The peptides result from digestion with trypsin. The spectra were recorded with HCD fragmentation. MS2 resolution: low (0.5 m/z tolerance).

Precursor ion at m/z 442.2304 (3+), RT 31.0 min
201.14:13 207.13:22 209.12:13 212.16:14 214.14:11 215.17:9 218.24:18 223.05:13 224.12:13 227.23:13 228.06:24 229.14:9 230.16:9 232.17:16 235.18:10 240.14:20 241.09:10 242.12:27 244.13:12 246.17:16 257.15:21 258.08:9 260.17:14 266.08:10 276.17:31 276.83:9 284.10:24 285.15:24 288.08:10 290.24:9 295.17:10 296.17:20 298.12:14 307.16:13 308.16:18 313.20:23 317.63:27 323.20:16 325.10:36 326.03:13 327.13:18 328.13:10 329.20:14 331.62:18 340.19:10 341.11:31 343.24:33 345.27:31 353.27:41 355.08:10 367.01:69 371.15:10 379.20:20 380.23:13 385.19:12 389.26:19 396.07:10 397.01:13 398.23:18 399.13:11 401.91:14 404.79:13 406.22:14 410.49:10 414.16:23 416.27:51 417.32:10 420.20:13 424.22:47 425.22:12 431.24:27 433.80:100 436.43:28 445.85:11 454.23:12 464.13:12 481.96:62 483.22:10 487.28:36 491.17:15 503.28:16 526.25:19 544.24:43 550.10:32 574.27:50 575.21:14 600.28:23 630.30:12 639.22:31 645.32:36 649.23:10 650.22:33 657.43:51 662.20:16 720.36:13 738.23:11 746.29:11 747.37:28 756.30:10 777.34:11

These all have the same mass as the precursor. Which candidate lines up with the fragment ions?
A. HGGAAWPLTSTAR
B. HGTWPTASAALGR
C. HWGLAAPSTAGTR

HGTWPTASAALGR, listed as B. Looking at matched b and y ions, we get 7 for A, 16 for B and 7 for C.

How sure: 0.99
Peak assignments:
- 214.14: y2-H2O
- 232.17: y2
- 296.17: b3
- 323.20: y7²⁺
- 341.11: b6²⁺
- 345.27: y3
- 398.23: y4-H2O
- 416.27: y4
- 417.32: y4+i
- 464.13: b4-H2O
- 487.28: y5
- 574.27: y6
- 575.21: y6+i
- 645.32: y7
- 746.29: y8